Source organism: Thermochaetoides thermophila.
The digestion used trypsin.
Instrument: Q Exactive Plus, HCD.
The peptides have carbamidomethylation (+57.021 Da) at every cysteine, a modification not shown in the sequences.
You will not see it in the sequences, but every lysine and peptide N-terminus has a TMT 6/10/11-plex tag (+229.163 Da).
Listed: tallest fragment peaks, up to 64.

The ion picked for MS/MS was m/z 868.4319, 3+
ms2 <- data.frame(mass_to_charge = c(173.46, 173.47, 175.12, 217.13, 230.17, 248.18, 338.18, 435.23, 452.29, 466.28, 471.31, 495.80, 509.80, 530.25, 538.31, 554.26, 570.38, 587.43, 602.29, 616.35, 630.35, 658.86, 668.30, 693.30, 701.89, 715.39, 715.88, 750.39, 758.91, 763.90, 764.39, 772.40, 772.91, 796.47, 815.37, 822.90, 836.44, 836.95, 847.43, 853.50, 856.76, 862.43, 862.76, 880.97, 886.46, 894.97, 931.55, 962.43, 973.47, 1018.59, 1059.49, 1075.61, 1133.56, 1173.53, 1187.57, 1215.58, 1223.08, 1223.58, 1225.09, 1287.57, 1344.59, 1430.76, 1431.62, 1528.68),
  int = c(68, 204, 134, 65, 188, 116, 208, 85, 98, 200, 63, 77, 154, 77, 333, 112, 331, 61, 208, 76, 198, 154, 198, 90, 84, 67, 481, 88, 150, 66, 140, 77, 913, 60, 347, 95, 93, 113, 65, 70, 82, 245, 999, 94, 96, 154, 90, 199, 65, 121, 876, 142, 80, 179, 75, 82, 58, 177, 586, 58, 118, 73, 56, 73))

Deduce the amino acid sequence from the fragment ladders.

Given a precursor m/z of 868.4319 and a charge of 3+, the neutral mass equals 2602.274 Da.

From the C-terminus, the y series, with water plus one proton (19.018) as its origin:
y1 175.12: +156.10 = R
y2 338.18: +163.06 = Y
y4 554.26: +216.08 = a gap that may be D + T, or E + S (this step gives no order)
y5 668.30: +114.04 = N
y6 815.37: +147.07 = F
y7 962.43: +147.06 = F
y8 1059.49: +97.06 = P
y9 1173.53: +114.04 = N
y10 1287.57: +114.04 = N
y11 1344.59: +57.02 = G
y12 1431.62: +87.03 = S
y13 1528.68: +97.06 = P
From: last y ion; to: whole peptide (MH+); difference: 1074.60 = an open gap

b series, reading in from the N-terminus, initial value a proton (1.007):
b1 587.43: +586.42 = K(+229.16) with the terminal +229.16
b 931.55: +344.12 = an open gap
b 1018.59: +87.04 = S
b 1075.61: +57.02 = G
b 1430.76: +355.15 = an open gap

Sequence with mass gaps: K[344.12 Da]SGPSGNNPFFN[216.08 Da]YR.

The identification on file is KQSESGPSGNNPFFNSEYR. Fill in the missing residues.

344.12: QSE, 344.133 by calculation
216.08: SE, 216.075 by calculation
Whole peptide: calculated 2602.282 Da, measured 2602.274.

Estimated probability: 99%
Annotated peaks: y1 (175.12), tag ion (230.17), y2 (338.18), b4^2 (466.28), b5^2 (509.80), y8^2 (530.25), b6^2 (538.31), y4 (554.26), b1 (587.43), b8^2 (630.35), b9^2 (658.86), y5 (668.30), b10^2 (715.88), b11-18^2 (763.90), b11-17^2 (764.39), b11^2 (772.91), y6 (815.37), prec-18^3 (862.43), prec-17^3 (862.76), b13-17^2 (886.46), b13^2 (894.97), b4 (931.55), y7 (962.43), b5 (1018.59), y8 (1059.49), b6 (1075.61), b17^2 (1133.56), y9 (1173.53), y10 (1287.57), y11 (1344.59), b10 (1430.76), y12 (1431.62), y13 (1528.68)